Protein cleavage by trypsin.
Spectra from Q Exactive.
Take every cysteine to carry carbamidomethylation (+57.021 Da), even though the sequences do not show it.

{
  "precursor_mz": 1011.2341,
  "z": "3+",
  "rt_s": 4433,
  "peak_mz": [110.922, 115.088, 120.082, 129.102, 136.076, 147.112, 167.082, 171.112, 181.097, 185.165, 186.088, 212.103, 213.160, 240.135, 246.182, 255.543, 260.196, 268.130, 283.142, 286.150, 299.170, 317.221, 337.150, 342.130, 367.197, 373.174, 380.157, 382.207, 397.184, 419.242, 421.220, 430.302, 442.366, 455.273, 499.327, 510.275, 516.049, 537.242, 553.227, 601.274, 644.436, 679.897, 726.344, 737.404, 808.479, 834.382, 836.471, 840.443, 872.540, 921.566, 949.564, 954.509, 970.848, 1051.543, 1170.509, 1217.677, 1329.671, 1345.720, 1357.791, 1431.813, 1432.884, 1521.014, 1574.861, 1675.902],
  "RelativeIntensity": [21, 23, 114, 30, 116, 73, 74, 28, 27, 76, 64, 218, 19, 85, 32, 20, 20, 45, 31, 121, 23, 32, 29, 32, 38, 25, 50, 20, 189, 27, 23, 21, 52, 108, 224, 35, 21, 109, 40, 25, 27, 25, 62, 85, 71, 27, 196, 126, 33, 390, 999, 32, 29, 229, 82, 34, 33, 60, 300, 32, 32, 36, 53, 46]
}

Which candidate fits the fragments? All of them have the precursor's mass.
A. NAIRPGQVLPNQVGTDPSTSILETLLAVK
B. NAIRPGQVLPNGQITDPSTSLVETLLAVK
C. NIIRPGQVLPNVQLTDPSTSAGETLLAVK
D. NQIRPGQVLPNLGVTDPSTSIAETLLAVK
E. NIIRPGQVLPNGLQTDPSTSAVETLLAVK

Answer: B
Matched b and y ions: 11 for A, 15 for B, 5 for C, 6 for D and 6 for E.

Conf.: 99%
Fragment annotation: {"129.102": "y1-H2O", "147.112": "y1", "186.088": "b2", "246.182": "y2", "283.142": "internal PGQ", "299.170": "b3", "317.221": "y3", "373.174": "internal PSTS", "382.207": "internal PGQV", "397.184": "internal PNGQ", "430.302": "y4", "455.273": "b4", "644.436": "y6", "737.404": "b7", "808.479": "a8", "836.471": "b8", "872.540": "y8", "921.566": "a9", "949.564": "b9", "1217.677": "b12", "1345.720": "b13", "1357.791": "y13"}